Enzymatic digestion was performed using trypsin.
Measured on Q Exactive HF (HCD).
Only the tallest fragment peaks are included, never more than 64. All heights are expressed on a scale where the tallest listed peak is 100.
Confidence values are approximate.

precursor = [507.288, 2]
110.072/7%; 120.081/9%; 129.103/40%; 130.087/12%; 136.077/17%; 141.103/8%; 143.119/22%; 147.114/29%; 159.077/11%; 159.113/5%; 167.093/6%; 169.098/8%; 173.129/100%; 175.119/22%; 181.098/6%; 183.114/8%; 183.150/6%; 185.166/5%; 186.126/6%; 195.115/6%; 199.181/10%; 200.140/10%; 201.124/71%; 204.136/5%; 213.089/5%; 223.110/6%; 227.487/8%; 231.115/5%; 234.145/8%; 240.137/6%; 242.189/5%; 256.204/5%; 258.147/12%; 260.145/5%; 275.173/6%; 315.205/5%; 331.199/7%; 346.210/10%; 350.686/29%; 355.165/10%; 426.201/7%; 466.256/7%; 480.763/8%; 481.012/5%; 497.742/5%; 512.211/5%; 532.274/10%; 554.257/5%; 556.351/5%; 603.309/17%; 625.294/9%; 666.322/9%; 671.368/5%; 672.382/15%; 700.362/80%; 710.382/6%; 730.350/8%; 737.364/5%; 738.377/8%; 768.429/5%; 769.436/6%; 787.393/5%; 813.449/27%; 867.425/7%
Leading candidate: TVLPAE[+57.0215]AGAK
Estimated confidence: 0.90
Other contenders: none found
Chemical formula: C44H76N12O15
Theoretical neutral mass: 1012.5553 Da
Share of listed intensity explained: 60%
Backbone bonds with an ion: 7 of 9
Measured neutral mass: 1012.561 Da
Peak labels: {"y1": 147.114, "y3": 275.173, "y4": 346.210, "y5": 532.274, "y6": 603.309, "y7": 700.362, "y7++": 350.686, "y8": 813.449, "b2": 201.124, "y1-H2O": 129.103, "y1-NH3": 130.087, "y2-H2O": 200.140, "y3-NH3": 258.147, "b2-H2O": 183.114, "a2": 173.129, "PA-CO internal": 141.103, "PA internal": 169.098, "PAE[+57.0215] internal": 355.165, "PAE[+57.0215]A internal": 426.201, "PAE[+57.0215]AGA internal": 554.257}